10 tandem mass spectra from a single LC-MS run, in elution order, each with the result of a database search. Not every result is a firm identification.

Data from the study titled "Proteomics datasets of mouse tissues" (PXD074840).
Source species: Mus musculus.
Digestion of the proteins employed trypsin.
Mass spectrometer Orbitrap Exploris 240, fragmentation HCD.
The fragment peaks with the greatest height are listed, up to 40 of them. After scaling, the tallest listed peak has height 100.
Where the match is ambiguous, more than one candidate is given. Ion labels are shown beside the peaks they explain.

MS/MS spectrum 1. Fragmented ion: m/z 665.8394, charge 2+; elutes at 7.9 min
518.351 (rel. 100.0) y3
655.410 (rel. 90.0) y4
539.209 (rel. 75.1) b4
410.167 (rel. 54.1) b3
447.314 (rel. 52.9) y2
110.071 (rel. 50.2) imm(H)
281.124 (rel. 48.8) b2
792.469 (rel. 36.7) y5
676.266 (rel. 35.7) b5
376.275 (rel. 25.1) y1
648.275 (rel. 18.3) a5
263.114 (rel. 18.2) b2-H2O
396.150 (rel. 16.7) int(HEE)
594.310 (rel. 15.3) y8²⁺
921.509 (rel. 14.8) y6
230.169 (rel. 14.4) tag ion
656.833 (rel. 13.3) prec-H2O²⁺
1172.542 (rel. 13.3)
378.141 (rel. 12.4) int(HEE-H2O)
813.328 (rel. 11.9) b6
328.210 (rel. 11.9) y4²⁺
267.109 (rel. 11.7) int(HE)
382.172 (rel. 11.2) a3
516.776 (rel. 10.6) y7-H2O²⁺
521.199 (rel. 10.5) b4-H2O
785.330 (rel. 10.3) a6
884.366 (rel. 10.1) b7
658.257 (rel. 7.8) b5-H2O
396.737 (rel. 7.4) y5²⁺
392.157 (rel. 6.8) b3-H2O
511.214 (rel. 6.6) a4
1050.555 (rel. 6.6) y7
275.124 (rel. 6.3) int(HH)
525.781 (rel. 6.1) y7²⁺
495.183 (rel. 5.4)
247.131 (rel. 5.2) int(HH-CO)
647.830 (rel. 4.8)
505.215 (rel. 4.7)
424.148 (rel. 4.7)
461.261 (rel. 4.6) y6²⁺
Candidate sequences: {"(+42.01)-THEEHHAAK(+229.16)": 0.99}

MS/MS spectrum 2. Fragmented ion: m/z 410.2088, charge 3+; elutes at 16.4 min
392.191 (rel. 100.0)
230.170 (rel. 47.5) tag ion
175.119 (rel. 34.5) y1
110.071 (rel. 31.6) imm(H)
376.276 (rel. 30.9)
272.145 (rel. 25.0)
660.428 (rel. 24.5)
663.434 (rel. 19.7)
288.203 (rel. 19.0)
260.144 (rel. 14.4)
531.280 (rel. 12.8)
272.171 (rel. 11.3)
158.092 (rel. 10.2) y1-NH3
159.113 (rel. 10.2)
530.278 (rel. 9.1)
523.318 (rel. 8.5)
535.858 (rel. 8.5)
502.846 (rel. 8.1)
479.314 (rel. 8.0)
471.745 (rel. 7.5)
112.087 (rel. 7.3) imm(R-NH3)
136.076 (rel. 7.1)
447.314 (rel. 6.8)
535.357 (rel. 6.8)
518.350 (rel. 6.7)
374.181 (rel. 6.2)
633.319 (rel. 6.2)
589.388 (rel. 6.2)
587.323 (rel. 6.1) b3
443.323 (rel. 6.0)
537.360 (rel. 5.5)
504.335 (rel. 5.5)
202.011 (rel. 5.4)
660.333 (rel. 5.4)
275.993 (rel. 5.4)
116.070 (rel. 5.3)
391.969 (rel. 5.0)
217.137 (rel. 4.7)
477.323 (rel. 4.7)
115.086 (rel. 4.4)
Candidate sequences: {"(+229.16)-LEDSENHR": 0.90}

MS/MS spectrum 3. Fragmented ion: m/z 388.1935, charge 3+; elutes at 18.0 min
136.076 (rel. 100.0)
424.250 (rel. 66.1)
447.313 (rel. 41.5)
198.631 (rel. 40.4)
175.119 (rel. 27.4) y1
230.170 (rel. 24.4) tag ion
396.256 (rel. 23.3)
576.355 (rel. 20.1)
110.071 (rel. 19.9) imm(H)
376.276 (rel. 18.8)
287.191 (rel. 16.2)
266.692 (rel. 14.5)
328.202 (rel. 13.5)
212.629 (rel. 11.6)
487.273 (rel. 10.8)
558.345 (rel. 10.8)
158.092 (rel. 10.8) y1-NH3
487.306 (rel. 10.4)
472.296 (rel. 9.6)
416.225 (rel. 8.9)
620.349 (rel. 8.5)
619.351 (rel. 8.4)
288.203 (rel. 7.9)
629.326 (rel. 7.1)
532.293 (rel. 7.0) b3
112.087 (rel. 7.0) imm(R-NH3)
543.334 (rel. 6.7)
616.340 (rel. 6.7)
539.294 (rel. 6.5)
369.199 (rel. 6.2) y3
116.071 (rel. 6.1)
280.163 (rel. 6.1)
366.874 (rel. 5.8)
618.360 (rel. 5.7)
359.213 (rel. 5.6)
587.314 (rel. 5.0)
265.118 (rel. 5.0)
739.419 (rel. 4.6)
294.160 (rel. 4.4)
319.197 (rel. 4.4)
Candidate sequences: {"(+229.16)-STNMMGHR": 0.90}

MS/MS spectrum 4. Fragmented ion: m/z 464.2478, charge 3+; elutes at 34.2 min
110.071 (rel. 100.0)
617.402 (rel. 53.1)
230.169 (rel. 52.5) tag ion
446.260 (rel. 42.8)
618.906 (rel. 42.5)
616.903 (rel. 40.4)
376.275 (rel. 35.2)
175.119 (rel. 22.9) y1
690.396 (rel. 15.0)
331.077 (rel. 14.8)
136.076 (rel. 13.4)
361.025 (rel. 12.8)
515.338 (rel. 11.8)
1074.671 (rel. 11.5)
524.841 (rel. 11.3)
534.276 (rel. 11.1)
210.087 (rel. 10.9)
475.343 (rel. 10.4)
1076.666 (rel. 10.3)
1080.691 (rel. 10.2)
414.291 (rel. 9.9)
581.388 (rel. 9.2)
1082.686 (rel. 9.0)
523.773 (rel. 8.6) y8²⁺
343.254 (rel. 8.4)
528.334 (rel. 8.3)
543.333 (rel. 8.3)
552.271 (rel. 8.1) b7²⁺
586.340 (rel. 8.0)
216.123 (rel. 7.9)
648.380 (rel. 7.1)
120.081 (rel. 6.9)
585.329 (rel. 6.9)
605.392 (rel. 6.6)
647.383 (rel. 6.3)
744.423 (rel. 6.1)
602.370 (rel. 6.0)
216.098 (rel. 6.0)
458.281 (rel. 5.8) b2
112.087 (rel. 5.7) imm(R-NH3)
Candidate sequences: {"(+229.16)-DLDRMENIR": 0.90}

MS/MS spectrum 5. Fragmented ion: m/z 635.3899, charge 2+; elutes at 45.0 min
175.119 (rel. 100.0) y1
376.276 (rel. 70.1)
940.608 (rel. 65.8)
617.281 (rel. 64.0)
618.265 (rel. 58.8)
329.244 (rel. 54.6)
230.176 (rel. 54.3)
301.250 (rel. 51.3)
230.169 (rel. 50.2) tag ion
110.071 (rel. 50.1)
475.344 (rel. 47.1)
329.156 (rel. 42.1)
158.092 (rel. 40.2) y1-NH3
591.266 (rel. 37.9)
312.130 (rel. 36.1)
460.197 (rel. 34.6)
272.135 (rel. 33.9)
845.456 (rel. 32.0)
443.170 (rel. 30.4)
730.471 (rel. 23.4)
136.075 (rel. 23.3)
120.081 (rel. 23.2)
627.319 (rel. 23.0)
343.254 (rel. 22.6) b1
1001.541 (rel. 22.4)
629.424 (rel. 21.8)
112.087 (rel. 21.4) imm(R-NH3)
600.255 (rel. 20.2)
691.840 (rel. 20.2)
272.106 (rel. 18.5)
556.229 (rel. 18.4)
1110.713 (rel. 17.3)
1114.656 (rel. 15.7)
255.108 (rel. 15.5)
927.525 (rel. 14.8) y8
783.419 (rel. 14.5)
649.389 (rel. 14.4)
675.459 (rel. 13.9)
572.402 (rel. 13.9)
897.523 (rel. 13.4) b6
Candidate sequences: {"(+229.16)-IINTPEVVR": 0.85}

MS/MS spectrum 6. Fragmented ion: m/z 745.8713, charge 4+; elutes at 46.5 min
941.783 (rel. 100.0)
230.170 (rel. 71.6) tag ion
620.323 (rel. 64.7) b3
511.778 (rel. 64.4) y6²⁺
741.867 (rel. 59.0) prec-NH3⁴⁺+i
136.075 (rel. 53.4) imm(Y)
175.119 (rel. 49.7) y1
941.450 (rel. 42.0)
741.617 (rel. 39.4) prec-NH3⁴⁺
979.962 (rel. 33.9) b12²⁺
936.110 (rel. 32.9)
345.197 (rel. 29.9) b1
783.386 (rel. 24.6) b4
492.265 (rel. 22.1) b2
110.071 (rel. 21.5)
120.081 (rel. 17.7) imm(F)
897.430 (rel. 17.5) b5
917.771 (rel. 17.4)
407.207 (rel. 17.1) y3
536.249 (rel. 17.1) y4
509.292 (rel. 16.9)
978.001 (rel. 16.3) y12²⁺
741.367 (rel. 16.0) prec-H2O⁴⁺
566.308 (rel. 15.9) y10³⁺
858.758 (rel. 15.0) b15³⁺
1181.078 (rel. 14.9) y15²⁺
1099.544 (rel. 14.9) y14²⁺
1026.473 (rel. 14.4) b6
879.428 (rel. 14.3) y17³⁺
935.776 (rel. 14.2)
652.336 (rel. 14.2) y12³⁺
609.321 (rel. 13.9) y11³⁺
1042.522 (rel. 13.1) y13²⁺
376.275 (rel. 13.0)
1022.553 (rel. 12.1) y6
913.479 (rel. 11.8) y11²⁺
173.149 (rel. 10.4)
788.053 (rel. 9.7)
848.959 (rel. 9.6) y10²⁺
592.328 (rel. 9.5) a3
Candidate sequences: {"(+229.16)-DFQYNEEEMK(+229.16)ADK(+229.16)EEMTR": 0.99}

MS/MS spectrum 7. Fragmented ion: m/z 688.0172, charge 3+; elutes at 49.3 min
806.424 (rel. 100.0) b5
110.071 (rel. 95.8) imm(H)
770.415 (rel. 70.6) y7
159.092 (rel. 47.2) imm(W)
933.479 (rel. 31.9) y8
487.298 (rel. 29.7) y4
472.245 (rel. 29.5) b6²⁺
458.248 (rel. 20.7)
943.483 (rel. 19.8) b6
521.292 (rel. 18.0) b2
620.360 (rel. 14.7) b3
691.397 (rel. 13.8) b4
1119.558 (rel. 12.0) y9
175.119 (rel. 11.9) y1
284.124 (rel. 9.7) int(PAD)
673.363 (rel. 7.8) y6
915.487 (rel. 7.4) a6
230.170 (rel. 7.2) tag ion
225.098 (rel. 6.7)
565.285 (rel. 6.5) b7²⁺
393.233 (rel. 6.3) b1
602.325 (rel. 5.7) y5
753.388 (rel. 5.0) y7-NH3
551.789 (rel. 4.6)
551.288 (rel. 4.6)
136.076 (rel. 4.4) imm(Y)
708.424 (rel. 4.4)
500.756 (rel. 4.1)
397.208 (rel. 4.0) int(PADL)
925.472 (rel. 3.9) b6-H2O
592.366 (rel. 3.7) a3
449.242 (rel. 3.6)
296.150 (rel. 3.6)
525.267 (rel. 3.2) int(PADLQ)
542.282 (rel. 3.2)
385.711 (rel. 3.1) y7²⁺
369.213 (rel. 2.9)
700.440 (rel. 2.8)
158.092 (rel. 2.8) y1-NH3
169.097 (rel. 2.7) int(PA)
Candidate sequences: {"(+229.16)-YQVADHWYPADLQAR": 0.99}

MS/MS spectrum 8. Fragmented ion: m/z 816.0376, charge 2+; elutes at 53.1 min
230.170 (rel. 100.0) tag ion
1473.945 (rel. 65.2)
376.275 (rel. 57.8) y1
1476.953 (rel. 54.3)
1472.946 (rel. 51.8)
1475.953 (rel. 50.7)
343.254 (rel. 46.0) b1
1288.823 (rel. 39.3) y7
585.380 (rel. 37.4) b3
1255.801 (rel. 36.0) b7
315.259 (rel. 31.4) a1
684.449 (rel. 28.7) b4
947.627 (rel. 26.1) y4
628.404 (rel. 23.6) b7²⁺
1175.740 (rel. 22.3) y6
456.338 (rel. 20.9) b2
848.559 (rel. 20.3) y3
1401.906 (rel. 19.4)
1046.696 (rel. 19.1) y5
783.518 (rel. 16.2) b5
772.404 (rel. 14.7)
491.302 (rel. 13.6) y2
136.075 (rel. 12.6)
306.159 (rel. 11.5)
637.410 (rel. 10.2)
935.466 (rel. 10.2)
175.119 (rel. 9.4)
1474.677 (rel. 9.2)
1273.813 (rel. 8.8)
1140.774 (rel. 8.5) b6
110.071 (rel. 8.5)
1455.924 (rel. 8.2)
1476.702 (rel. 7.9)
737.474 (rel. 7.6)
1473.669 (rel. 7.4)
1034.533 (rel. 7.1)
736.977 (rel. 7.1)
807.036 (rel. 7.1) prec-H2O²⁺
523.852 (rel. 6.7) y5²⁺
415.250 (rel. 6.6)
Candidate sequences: {"(+229.16)-ILEVVK(+229.16)DK(+229.16)": 0.99}

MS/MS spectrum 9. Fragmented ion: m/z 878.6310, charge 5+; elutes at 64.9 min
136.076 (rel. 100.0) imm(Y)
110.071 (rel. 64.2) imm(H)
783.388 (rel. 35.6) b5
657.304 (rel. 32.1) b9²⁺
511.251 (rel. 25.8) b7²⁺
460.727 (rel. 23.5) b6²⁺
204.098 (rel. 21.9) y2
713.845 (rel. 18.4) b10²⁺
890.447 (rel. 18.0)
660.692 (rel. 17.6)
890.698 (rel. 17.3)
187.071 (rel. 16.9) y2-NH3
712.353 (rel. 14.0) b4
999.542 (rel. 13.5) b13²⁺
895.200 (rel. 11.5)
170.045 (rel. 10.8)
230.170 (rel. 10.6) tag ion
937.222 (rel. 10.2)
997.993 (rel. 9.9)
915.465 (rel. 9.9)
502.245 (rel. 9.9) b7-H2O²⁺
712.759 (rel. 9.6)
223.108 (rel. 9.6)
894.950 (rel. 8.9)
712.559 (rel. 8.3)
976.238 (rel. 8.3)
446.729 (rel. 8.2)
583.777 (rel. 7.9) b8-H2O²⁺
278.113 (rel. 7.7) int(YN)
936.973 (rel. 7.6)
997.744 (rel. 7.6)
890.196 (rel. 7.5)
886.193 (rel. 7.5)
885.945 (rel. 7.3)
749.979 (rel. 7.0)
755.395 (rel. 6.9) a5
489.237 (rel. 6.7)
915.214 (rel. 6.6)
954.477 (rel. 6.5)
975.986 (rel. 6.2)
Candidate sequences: {"(+229.16)-DYFGAHTYELLTK(+229.16)PGEFIHTNWTGHGGSVSSSSYNA": 0.60}

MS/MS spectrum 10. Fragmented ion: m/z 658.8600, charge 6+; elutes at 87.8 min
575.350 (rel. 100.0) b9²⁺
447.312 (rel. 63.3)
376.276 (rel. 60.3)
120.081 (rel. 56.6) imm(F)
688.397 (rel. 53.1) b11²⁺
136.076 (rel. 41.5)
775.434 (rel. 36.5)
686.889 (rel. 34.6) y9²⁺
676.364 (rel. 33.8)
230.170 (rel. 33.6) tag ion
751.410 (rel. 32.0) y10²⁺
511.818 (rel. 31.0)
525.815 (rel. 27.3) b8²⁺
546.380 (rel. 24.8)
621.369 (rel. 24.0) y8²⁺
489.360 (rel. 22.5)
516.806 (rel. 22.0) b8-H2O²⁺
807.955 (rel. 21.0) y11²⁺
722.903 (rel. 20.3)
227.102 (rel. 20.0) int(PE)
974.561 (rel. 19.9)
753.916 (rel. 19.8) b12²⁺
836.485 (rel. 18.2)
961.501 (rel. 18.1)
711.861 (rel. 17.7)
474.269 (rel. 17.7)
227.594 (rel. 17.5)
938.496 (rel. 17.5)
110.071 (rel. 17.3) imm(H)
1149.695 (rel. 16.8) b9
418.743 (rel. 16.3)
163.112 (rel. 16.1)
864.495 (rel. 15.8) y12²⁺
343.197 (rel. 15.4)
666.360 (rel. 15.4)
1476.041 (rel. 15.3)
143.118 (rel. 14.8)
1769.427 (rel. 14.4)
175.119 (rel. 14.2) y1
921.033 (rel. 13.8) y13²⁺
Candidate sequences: {"(+229.16)-GPRPVQSVVPEMEESGAQLLLEMLTFNPHK(+229.16)R": 0.90}